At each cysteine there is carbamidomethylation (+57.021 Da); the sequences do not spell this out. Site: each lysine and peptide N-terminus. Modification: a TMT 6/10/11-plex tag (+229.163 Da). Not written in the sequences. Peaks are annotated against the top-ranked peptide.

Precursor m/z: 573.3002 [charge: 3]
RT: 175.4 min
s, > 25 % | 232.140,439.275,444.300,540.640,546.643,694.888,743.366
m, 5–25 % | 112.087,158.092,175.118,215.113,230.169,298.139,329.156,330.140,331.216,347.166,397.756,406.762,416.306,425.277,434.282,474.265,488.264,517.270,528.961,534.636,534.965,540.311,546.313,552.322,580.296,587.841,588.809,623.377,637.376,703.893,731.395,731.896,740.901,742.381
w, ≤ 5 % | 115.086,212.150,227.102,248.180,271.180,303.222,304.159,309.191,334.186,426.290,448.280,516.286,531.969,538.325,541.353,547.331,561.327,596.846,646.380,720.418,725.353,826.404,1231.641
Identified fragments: [(175.118, "y1 +R"), (232.140, "y2 +G"), (347.166, "y3 +D"), (517.270, "y5 +AV"), (743.366, "y7 +PE"), (331.216, "b1 +T"), (444.300, "b2 +L"), (541.353, "b3 +P"), (397.756, "b5++ +PR"), (488.264, "b6++ +T(+79.97)"), (158.092, "y1-NH3"), (215.113, "y2-NH3"), (329.156, "y3-H2O"), (330.140, "y3-NH3"), (725.353, "y7-H2O"), (826.404, "y8-H3PO4"), (588.809, "y11-H3PO4++"), (426.290, "b2-H2O"), (439.275, "b6-H3PO4++"), (552.322, "b8-H3PO4++"), (587.841, "b9-H3PO4++"), (637.376, "b10-H3PO4++"), (694.888, "b11-H3PO4++"), (303.222, "a1"), (416.306, "a2"), (540.640, "p-H3PO4+++"), (227.102, "PE internal"), (298.139, "PEA internal"), (112.087, "immonium R-NH3"), (230.169, "cleaved tag")]
Match: TLPPRT(+79.97)PEAVDGR (near certain, 99%)
Modifications: phosphorylation on T6 | Chemical formula: C68[13C]4H122N20[15N]O25P | Monoisotopic mass: 1716.8763 Da | Error: +1.4 ppm | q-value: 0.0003 | Protein's organism: Chlamydomonas reinhardtii | Neutral mass: 1716.879 Da

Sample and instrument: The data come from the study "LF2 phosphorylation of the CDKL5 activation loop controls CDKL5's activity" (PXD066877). Sample source (organism): Chlamydomonas reinhardtii. Recorded for this sample: method: TMT 6-plex, Q Exactive Plus. The digesting enzyme was trypsin. Fragmentation | HCD.